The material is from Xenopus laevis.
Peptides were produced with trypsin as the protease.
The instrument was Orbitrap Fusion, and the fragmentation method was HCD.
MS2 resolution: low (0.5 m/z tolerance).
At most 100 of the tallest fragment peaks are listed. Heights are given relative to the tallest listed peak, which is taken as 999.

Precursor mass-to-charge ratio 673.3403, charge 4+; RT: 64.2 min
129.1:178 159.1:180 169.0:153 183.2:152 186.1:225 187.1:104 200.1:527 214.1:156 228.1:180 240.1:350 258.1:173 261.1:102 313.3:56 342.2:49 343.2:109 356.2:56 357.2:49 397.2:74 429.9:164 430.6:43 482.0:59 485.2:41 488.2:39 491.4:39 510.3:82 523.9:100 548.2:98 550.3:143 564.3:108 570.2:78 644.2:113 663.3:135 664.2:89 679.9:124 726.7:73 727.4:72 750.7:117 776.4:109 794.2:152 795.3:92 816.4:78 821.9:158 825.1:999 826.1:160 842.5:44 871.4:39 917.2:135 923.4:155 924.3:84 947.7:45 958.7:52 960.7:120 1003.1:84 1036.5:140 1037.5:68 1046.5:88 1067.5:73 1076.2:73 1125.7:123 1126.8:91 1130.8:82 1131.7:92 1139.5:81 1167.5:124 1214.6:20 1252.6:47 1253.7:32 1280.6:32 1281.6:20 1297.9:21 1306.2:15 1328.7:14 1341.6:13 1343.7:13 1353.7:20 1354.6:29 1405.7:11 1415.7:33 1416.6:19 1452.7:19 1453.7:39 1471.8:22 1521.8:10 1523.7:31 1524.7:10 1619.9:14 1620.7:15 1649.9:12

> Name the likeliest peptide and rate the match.
1) NLNVVEQEKIDKLMIEMDGTENK: 99%

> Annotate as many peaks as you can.
261.1 y2+
491.4 y4+
548.2 y5+
663.3 y6+
794.2 y7+
923.4 y8+
1036.5 y9+
1167.5 y10+
1280.6 y11+
947.7 y16++
1076.2 y18++
1125.7 y19++
750.7 y19+++
821.9 y21+++
228.1 b2+
342.2 b3+
129.1 y1-H2O+
200.1 a2+
795.3 y7+ isotope
924.3 y8+ isotope
1281.6 y11+ isotope

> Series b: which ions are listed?
b2 and b3.

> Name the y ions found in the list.
y2, y4, y5, y6, y7, y8, y9, y10, y11, y16, y18, y19 and y21.

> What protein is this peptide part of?
Alpha-enolase (eno1, P08734), residues 81 to 103; the same sequence is also encoded elsewhere (other genes: 2).

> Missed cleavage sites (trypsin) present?
The chain stayed uncut after K9 and K12, which makes 2.